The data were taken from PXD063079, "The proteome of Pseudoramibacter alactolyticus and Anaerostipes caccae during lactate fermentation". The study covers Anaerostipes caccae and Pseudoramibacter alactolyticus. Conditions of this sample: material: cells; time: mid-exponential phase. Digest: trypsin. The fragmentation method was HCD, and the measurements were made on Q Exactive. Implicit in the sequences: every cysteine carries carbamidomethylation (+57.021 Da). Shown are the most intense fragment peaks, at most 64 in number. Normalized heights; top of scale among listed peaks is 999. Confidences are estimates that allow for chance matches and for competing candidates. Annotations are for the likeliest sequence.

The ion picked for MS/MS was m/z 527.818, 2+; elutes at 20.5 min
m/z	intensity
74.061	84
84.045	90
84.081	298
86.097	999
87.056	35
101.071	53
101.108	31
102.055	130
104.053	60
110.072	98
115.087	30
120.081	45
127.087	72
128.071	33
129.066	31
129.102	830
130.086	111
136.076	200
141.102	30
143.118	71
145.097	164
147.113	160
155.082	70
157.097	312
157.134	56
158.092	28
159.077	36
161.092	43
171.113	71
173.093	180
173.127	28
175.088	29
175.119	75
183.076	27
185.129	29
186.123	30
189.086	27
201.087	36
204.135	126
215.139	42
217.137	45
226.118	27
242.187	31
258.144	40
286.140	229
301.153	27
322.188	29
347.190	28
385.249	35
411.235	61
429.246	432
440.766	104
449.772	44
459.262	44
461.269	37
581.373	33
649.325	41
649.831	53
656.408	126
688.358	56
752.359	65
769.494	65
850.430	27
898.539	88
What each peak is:
147.113: y1+
204.135: y2+
429.246: y5+
656.408: y7+
769.494: y8+
385.249: y8++
898.539: y9+
449.772: y9++
157.097: b2+
286.140: b3+
130.086: y1-NH3+
186.123: y2-H2O+
440.766: y9-H2O++
129.102: a2+
258.144: a3+
101.071: internal-GA-CO
127.087: internal-PG-CO
129.066: internal-GA
155.082: internal-PG
226.118: internal-PGA
242.187: internal-IK
84.045: E-H2O immonium
84.081: K-NH3 immonium
86.097: L/I immonium
101.108: K immonium
102.055: E immonium
First choice: GVEIKVPGAGK - high, 99%
Modifications: none; Formula: C47H83N13O14; Bonds covered: 6 of 10; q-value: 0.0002; Taxon: Anaerostipes caccae; Precursor neutral mass: 1053.621 Da